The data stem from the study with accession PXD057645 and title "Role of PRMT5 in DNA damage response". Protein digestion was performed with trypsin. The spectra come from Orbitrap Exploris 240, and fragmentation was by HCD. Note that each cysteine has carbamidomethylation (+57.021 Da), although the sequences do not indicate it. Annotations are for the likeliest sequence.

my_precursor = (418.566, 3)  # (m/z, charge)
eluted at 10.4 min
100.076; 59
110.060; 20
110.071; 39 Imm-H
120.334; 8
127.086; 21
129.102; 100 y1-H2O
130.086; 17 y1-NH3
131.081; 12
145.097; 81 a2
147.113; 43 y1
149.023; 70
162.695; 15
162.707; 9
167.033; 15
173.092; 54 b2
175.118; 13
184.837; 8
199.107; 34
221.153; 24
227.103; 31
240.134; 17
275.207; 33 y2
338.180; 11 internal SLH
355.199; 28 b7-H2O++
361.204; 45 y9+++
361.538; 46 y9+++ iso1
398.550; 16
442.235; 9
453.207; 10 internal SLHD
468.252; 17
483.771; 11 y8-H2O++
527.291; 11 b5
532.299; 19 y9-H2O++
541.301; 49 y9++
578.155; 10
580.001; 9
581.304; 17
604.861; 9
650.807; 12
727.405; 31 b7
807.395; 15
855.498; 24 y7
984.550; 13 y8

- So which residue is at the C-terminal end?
  Lysine, symbol K.

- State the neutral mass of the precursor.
  M = (m/z − 1.00728) × 3 = 1252.676 Da.

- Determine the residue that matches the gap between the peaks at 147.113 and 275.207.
  The gap amounts to 128.094; the matching residue is lysine (K) at residue mass 128.095.

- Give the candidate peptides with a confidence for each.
  ATPEKSLHDKK (prob. 0.99)